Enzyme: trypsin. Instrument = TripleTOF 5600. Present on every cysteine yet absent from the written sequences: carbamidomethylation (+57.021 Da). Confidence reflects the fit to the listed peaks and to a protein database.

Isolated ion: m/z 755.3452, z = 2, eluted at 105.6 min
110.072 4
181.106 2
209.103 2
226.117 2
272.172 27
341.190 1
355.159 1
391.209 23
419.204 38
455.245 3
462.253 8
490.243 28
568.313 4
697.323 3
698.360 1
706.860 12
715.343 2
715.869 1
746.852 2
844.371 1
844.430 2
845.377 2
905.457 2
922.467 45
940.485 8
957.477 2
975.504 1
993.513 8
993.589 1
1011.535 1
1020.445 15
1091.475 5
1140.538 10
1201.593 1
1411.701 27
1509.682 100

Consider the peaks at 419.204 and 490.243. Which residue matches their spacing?
The peaks are 71.039 apart, matching alanine (A) with residue mass 71.037.

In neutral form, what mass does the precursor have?
Evaluating 2 × (m/z − 1.00728) gives 1508.676 Da.

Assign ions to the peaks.
y2+ +PR at 272.172, y8+ at 1020.445, y9+ +A at 1091.475, b4+ at 419.204, b5+ +A at 490.243, b7+ +PQ at 715.343, b9+ +EL at 957.477, y3-H3PO4+ at 341.190, y4-H3PO4+ at 455.245, y5-H3PO4+ at 568.313, y8-H3PO4+ at 922.467, y9-H3PO4+ at 993.513, y11-H3PO4+ at 1201.593, b11-H3PO4+ at 1140.538, a4+ at 391.209, parent+ at 1509.682, internal AH at 209.103, internal PQ at 226.117, internal PQE at 355.159, H immonium at 110.072

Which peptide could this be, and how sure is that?
(pyro)-QVAHAPQELNS(ph)PR
Conf.: confident, 99%

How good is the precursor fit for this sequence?
With a calculated m/z of 755.3459, the error comes to -1.0 ppm.

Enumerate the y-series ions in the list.
y2, y8 and y9.

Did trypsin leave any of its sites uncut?
Missed sites: 0.